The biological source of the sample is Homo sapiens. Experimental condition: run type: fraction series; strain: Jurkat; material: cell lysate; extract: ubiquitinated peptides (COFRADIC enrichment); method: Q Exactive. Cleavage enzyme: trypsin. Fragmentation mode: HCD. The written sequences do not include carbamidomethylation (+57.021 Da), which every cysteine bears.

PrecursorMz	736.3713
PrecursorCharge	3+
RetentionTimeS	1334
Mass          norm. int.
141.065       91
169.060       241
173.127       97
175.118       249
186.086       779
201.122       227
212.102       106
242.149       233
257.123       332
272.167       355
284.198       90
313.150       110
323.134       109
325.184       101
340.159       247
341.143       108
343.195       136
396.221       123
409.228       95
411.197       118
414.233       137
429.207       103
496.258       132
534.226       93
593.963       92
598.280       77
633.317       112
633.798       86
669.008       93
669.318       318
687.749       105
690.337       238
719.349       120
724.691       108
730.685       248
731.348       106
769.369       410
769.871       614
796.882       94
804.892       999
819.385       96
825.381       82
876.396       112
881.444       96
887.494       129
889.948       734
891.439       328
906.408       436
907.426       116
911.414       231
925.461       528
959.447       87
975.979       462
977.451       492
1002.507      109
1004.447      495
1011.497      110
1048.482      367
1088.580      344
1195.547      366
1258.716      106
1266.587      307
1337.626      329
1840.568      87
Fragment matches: 169.060 is b2-NH3; 173.127 is internal-TV-CO; 175.118 is y1; 186.086 is b2; 201.122 is internal-TV; 242.149 is internal-AK(ac); 257.123 is b3; 272.167 is y2; 325.184 is internal-TAK(ac)-H2O; 340.159 is b4-H2O; 341.143 is b4-NH3; 343.195 is internal-TAK(ac); 409.228 is y3; 411.197 is b5-H2O; 414.233 is internal-ATAK(ac); 429.207 is b5; 496.258 is y4; 598.280 is y11^2+; 633.317 is y5; 633.798 is y12^2+; 669.318 is y13^2+; 690.337 is y6; 730.685 is precursor-NH3^3+; 769.369 is y15^2+; 769.871 is y15^2+ 13C; 804.892 is y16^2+; 819.385 is y7; 881.444 is y17-NH3^2+; 889.948 is y17^2+; 906.408 is y8; 925.461 is y18^2+; 959.447 is y9-H2O; 975.979 is y19^2+; 977.451 is y9; 1002.507 is y20-H2O^2+; 1011.497 is y20^2+; 1048.482 is y10; 1195.547 is y11; 1266.587 is y12; 1337.626 is y13
Peptide call: ANATAK(ac)ATVAAFAASEGHSHPR
Estimated confidence: 99%
Also possible: none found
Modifications: acetylation on K6; Theoretical neutral mass: 2206.0879 Da; Error: +1.9 ppm; Explained intensity: 77%; Stretches of unproven order: A1-N2, T8-V9